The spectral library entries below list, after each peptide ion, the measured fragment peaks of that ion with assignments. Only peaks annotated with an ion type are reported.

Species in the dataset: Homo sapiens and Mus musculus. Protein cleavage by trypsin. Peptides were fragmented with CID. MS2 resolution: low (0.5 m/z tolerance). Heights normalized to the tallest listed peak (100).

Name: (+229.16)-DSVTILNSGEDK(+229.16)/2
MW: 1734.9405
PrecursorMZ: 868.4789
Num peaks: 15
345.3 27 b_1+
376.2 100 y_1+
432.1 27 b_2+
491.2 18 y_2+
531.3 31 b_3+
632.2 36 b_4+
677.3 17 y_4+
745.2 31 b_5+
764.3 29 y_5+
858.4 30 b_6+
859.3 31 precursor-H2O++
878.2 17 y_6+
973.4 17 y_7-H2O+
991.2 36 y_7+
1205.4 28 y_9+
Chance of being right: 99%